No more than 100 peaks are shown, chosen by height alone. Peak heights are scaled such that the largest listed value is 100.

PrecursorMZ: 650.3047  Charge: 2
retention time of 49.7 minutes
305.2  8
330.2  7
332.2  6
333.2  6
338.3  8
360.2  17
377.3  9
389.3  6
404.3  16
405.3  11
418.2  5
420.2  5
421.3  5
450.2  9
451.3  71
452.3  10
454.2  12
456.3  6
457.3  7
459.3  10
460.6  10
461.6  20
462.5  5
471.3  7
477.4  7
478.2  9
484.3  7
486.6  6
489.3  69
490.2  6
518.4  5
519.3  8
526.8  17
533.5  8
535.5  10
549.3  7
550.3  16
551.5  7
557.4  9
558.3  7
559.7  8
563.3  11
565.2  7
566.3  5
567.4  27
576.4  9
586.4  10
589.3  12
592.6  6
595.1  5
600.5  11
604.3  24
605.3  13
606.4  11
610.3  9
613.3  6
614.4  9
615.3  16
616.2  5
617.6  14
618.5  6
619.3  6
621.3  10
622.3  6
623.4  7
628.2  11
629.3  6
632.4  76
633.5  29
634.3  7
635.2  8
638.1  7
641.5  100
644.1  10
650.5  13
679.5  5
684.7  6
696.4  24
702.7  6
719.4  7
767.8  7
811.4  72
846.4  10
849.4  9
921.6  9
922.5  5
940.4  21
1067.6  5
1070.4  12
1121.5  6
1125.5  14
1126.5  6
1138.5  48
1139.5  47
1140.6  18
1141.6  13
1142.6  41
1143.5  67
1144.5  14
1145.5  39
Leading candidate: (tmtpro)-C(mmts)LEDENAR
How sure: high
Mods: a TMTpro tag on the N-terminus and methylthio (MMTS) blocking on C1
Chemical formula: C45[13C]7H87N13[15N]2O19S2
Calculated mass: 1298.5920 Da
Error: +2.2 ppm
Cleavages seen: 6 of 7
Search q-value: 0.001
Source protein: Desmoplakin (DSP, P15924)
Location: 1499-1506
Order not shown by the fragments: N6-A7
Ion assignments: 360.2 y3; 489.3 y4; 604.3 y5; 846.4 y7; 454.2 b1; 567.4 b2; 696.4 b3; 811.4 b4; 940.4 b5; 1125.5 b7; 471.3 y4-H2O; 549.3 b2-H2O; 641.5 p-H2O²⁺; 490.2 y4 iso1; 605.3 y5 iso1; 1126.5 b7 iso1

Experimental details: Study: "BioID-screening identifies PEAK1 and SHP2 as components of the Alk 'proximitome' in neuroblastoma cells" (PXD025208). The sample comes from Homo sapiens. Conditions of this sample: strain: neuroblastoma cell line expressing inducible ALK-BirA*; material: cells; extract: streptavidin pull-down of biotinylated proteins. The enzyme used for digestion was trypsin. Which instrument and fragmentation? Orbitrap Fusion Lumos and CID. Fragments were measured at unit resolution, so match them within 0.5 m/z.